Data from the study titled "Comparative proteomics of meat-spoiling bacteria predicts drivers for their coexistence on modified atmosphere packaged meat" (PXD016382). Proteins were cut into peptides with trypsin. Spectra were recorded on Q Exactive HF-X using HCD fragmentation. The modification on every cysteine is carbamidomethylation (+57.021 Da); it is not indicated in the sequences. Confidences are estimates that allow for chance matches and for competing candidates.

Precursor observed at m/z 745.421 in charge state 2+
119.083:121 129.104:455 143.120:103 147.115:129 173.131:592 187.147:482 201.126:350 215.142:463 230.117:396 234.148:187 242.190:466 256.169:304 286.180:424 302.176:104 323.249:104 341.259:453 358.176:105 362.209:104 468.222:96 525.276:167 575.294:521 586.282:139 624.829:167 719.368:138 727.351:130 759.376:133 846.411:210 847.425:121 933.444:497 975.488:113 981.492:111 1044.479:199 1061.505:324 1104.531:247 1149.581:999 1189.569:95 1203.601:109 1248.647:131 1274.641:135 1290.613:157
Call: LKVPAGTQTGTNFR
Estimated probability: 0.60
Labelled peaks: 981.492 (y9), 1149.581 (y11), 575.294 (y11²⁺), 1248.647 (y12), 624.829 (y12²⁺), 242.190 (b2), 341.259 (b3), 323.249 (b3-H2O), 230.117 (int. AGT), 358.176 (int. AGTQ)
Another precursor seems to contribute: TLAVEQQSNEIEK (2+, m/z 744.89): 147.115 (y1), 215.142 (b2), 286.180 (b3), 719.368 (y6), 847.425 (y7), 975.488 (y8), 1104.531 (y9), 1203.601 (y10), 1274.641 (y11)